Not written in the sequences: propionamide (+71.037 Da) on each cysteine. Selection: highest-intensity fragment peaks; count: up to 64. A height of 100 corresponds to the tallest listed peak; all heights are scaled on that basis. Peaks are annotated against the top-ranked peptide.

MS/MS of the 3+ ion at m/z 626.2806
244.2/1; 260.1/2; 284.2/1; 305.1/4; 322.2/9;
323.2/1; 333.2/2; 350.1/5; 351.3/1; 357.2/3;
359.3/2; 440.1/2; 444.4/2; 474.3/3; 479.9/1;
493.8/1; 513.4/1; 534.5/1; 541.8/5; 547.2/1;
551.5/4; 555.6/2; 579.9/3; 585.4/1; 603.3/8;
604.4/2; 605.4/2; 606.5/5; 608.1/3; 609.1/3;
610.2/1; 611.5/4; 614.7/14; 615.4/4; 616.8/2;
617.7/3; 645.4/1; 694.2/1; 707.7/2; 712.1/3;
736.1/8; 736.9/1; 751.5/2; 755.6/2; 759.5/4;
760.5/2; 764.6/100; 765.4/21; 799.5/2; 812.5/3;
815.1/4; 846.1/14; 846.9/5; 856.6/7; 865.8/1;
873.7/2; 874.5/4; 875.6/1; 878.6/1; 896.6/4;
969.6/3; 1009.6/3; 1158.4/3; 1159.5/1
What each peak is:
- y14^2, 764.6
- y15^2, 846.1
- a2, 322.2
- y5, 603.3
- y13^2, 736.1
- b2, 350.1
- y11-H2O^2, 611.5
- y8, 874.5
- y7, 759.5
- y4, 474.3
- y5 iso1, 604.4
- y7 iso1, 760.5
- y8 iso1, 875.6
- b2 iso1, 351.3
Candidate: WYGGCEHVDGVEDLAR
Confidence in the match: near certain
Modified residues: only the fixed ones; Molecular formula: C81H117N23O27S; Monoisotopic mass: 1875.8210 Da; Error: -0.5 ppm; Share of listed intensity explained: 52%; Cleavages seen: 7 of 15

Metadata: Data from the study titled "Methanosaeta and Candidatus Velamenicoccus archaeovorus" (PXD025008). Protein digestion was performed with trypsin. Which instrument and fragmentation? LTQ Orbitrap Velos and CID. Fragment m/z values are accurate only to about 0.5.